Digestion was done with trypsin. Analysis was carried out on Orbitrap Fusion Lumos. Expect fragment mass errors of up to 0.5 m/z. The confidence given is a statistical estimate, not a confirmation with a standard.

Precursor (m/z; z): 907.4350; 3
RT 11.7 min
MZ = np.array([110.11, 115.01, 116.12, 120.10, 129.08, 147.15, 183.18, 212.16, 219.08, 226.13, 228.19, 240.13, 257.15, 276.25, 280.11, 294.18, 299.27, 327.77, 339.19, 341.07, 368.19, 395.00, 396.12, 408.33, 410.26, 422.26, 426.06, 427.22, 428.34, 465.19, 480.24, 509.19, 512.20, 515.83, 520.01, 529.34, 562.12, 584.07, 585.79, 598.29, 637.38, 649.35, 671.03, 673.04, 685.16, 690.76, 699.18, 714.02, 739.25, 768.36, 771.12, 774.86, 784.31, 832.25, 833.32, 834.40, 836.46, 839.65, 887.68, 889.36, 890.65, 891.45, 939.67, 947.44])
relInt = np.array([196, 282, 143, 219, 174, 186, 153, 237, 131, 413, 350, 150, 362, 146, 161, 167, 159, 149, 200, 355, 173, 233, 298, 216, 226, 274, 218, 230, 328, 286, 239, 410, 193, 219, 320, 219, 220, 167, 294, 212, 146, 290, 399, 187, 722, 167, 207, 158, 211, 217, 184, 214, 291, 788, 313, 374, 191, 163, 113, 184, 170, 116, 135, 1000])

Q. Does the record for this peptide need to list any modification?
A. No, none.

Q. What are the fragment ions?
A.
110.11 imm. H
120.10 imm. F
129.08 y(1)-H2O
147.15 y(1)
257.15 y(2)-H2O
396.12 b(4)
422.26 y(3)
465.19 b(9)^2+ or b(5)-H2O
529.34 b(10)^2+
585.79 b(11)^2+
649.35 y(5)
673.04 b(13)^2+
685.16 b(7)
832.25 b(8)
833.32 b(8) M+1
947.44 y(8)

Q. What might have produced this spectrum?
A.
1. GSNHSSDFPQLSSTNLTPNSNLFQK	confident

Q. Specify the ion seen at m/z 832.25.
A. The ion b(8) accounts for m/z 832.25: the first 8 residues (GSNHSSDF), charge 1+.

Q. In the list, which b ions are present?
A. b4, b7, b8, b10, b11 and b13.

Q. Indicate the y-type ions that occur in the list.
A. y1, y3, y5 and y8.